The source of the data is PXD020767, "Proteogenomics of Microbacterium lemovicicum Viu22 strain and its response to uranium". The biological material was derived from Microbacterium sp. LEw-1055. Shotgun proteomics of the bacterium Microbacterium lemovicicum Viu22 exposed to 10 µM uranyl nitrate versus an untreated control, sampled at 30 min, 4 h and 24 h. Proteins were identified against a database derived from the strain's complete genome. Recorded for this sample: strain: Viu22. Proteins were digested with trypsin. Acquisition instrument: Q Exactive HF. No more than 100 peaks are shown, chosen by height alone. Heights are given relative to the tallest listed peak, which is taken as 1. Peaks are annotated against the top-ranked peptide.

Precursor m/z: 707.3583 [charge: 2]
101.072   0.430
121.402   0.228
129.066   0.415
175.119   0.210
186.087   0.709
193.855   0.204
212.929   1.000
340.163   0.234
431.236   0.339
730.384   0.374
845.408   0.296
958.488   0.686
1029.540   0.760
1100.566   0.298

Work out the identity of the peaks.
175.119 → y1
431.236 → y3
730.384 → y6
845.408 → y7
958.488 → y8
1029.540 → y9
1100.566 → y10
129.066 → b2
186.087 → b3
101.072 → a2

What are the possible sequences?
GAGQAALDALDQQR - secure

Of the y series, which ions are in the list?
y1, y3, y6, y7, y8, y9 and y10.

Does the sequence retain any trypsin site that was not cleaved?
Missed sites: 0.

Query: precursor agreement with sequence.
The computed m/z is 707.3577; the error is therefore +0.9 ppm.

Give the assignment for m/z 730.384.
Peak m/z 730.384 -> y6: the last 6 residues (ALDQQR), charge 1+.